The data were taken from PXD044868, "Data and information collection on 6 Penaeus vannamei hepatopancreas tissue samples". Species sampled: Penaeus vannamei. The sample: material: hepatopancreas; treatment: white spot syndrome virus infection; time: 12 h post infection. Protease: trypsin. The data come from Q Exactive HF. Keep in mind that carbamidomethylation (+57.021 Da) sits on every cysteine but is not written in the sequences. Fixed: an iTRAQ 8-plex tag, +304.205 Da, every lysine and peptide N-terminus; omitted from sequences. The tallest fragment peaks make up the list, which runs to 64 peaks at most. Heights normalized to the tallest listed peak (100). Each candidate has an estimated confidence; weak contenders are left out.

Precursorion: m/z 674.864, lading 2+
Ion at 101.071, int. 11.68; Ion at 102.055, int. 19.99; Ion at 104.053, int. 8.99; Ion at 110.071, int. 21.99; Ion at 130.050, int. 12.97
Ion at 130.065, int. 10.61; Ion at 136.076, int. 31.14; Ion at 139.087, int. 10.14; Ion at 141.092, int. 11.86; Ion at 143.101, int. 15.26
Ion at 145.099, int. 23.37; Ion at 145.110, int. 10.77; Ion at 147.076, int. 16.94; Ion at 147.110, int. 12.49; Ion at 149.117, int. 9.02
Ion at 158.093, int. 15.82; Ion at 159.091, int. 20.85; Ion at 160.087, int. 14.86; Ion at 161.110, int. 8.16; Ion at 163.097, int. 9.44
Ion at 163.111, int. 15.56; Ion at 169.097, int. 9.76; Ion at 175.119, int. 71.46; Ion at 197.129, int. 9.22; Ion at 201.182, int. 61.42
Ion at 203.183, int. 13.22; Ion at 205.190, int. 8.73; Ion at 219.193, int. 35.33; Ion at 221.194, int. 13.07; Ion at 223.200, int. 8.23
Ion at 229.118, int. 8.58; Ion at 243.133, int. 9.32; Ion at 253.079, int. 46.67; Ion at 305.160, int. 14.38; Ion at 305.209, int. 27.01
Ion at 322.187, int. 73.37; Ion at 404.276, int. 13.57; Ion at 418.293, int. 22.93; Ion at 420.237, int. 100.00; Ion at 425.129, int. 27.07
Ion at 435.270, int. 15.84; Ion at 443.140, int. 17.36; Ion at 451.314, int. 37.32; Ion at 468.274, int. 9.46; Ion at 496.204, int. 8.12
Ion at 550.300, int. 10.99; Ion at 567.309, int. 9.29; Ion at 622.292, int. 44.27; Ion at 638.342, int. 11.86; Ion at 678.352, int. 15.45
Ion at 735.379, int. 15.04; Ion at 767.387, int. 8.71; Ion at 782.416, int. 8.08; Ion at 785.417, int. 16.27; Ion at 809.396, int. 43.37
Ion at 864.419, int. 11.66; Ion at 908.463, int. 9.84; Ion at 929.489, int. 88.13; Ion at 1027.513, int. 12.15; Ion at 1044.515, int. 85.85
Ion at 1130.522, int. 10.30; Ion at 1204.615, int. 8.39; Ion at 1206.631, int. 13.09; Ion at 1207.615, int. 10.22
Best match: N(+0.98)FAFLEFR
Assignment confidence: high
Runners-up: nothing close
From protein: Splicing factor U2AF subunit (C7M84_014787, A0A423SSI1) | Protein positions: 206-213 | Protein's organism: Penaeus vannamei | Precursor neutral mass: 1347.713 Da | Residues the ladder does not order: L5-E6
Identified fragments: 102.055: immonium E, 158.093: y1-NH3+, 175.119: y1+, 305.160: y2-NH3+, 322.187: y2+, 420.237: b1+, 567.309: b2+, 638.342: b3+, 782.416: y6+, 785.417: b4+, 929.489: y7+